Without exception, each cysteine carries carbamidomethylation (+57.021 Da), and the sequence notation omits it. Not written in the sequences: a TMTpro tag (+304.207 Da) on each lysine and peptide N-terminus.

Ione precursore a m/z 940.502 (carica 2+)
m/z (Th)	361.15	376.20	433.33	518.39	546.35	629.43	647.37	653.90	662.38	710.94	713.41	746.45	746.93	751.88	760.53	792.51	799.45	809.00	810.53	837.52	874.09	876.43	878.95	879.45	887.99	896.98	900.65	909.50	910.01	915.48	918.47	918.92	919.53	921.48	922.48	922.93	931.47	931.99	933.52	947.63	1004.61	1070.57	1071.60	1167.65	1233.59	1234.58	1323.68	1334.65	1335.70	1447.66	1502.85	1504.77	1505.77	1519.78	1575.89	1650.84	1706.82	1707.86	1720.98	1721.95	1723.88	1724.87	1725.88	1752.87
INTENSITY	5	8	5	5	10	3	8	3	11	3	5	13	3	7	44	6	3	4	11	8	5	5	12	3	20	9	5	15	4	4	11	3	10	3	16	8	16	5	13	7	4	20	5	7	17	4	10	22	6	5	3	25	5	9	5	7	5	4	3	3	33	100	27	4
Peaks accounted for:
- 361.15: y4
- 713.41: y7 +RPV
- 876.43: y8 +Y
- 933.52: y9 +G
- 1070.57: y10 +H
- 1233.59: y11 +Y
- 1334.65: y12 +T
- 1447.66: y13 +L
- 1504.77: y14 +G
- 376.20: b1 +A
- 433.33: b2 +G
- 546.35: b3 +L
- 647.37: b4 +T
- 810.53: b5 +Y
- 947.63: b6 +H
- 1004.61: b7 +G
- 1167.65: b8 +Y
- 1323.68: b9 +R
- 662.38: b9++
- 1519.78: b11 +PV
- 760.53: b11++
- 887.99: b14++ +PGT
- 915.48: y9-H2O
- 629.43: b4-H2O
- 792.51: b5-H2O
- 1502.85: b11-NH3
- 878.95: b14-H2O++
- 518.39: a3
- 931.47: p-H2O++
- 1071.60: y10 isotope
- 1234.58: y11 isotope
- 1335.70: y12 isotope
- 1505.77: y14 isotope
Call: AGLTYHGYRPVPGTS (99%)
Theoretical neutral mass: 1878.9913 Da
Matched intensity: 51%
Cleavages seen: 11 of 14
Organism: Streptomyces formicae
Neutral mass: 1878.989 Da
Termini: one end was not made by the enzyme
Residues the ladder does not order: P10-V11, P12-T14

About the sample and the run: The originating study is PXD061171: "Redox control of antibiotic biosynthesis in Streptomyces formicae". Organism: Streptomyces formicae. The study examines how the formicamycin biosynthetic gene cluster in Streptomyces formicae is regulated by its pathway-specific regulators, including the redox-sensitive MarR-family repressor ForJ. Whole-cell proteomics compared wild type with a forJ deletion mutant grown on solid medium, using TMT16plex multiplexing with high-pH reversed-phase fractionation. The sample: material: whole-cell biomass; medium: SFM agar; time: 5 days growth. Cleavage enzyme: trypsin. Recorded with CID fragmentation (instrument: Orbitrap Eclipse). Fragments were measured at unit resolution, so match them within 0.5 m/z.